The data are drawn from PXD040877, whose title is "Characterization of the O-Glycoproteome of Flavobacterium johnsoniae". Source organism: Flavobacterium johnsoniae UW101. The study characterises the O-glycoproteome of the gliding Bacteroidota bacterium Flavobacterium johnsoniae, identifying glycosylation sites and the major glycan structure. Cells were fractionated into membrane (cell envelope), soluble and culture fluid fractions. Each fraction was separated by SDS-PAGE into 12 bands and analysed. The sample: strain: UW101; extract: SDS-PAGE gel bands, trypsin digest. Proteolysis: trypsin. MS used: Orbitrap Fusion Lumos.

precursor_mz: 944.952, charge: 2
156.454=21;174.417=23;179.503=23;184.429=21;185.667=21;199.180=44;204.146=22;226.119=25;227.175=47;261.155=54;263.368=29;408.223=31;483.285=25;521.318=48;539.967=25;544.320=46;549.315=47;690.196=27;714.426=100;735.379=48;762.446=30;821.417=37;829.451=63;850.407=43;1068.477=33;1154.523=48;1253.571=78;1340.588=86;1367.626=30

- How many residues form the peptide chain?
  17 residues long.

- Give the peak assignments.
  199.180 = a2 | 227.175 = b2 | 261.155 = y2 | 408.223 = y3 | 521.318 = a5 | 549.315 = b5 | 735.379 = y6 | 821.417 = b8 | 850.407 = y7 | 1068.477 = y9 | 1154.523 = b11 | 1340.588 = y12 | 1367.626 = b13

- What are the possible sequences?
  IIANHSGQSMDVNNFNK
Assignment confidence: 99%